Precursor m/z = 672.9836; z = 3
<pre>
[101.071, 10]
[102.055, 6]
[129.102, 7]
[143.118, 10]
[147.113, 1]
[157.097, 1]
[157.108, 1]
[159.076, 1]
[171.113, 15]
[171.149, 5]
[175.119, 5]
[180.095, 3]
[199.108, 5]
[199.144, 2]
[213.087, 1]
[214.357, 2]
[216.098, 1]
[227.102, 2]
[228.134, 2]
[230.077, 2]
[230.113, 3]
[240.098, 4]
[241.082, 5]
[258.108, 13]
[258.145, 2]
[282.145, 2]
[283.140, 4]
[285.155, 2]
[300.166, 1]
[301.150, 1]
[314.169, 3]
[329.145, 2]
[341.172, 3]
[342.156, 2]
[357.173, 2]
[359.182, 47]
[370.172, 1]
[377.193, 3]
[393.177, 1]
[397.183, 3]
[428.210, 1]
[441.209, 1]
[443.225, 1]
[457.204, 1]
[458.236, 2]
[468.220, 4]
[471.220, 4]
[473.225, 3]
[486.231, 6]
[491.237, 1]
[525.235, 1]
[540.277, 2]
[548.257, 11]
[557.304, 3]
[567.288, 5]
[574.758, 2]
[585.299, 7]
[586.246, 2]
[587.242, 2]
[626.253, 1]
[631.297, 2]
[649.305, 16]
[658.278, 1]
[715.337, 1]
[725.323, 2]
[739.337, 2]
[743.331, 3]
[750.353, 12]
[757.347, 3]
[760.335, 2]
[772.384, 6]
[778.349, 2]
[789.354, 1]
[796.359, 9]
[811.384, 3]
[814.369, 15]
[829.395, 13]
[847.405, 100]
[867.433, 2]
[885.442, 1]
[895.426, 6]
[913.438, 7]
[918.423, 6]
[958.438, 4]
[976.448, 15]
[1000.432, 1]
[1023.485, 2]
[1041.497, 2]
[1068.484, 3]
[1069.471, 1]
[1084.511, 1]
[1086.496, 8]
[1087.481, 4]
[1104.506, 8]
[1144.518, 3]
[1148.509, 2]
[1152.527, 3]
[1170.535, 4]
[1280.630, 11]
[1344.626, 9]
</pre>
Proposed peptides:
  VASGGGGVGDGVQEPTTGNW(ox)R | 90%
Modified residues: oxidation on W20 | Chemical formula: C83H129N27O32 | Error: -0.4 ppm | Explained intensity: 78% | Bond coverage: 15 of 20 | Source protein: Dynamin-1-like protein (DNM1L, O00429) | Position in protein: 570-590 | Organism: Homo sapiens | Precursor neutral mass: 2015.929 Da | Residues the ladder does not order: V1-A2, G9-D10
Peaks accounted for:
m/z 847.405: y7
m/z 359.182: y2-H2O
m/z 649.305: y5
m/z 814.369: b11
m/z 976.448: y8
m/z 171.113: b2
m/z 829.395: y7-H2O
m/z 258.108: internal QE
m/z 750.353: y6
m/z 548.257: y4
m/z 143.118: a2
m/z 101.071: immonium Q
m/z 796.359: b11-H2O
m/z 1086.496: y9-H2O
m/z 1104.506: y9
m/z 913.438: b12
m/z 585.299: b8
m/z 129.102: internal GV-CO
m/z 895.426: b12-H2O
m/z 486.231: b7
m/z 102.055: immonium E
m/z 567.288: b8-H2O
m/z 199.108: internal PT
m/z 175.119: y1
m/z 1087.481: y9-NH3
m/z 958.438: y8-H2O
m/z 471.220: internal PTTGN
m/z 240.098: internal QE-H2O
m/z 468.220: b7-H2O
m/z 1170.535: b14
m/z 230.113: internal QE-CO
m/z 557.304: a8
m/z 1152.527: b14-H2O
m/z 473.225: y3-H2O
m/z 757.347: b10
m/z 377.193: y2
m/z 1041.497: b13
m/z 258.145: b3
m/z 329.145: internal GVGD
m/z 228.134: internal VQ
m/z 230.077: internal GDG
m/z 227.102: internal EP
m/z 739.337: b10-H2O
m/z 631.297: y5-H2O
m/z 285.155: internal GVQ
m/z 1023.485: b13-H2O
m/z 458.236: a7
m/z 491.237: y3
m/z 157.108: y1-H2O
m/z 159.076: internal AS
m/z 216.098: internal ASG
m/z 885.442: a12
m/z 157.097: internal GV

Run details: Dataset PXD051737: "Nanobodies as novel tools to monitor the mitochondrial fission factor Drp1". Species: Homo sapiens. Digestion was done with trypsin. Source instrument: Q Exactive HF. Fragments with a clear isotope pattern were recalculated as singly charged ions.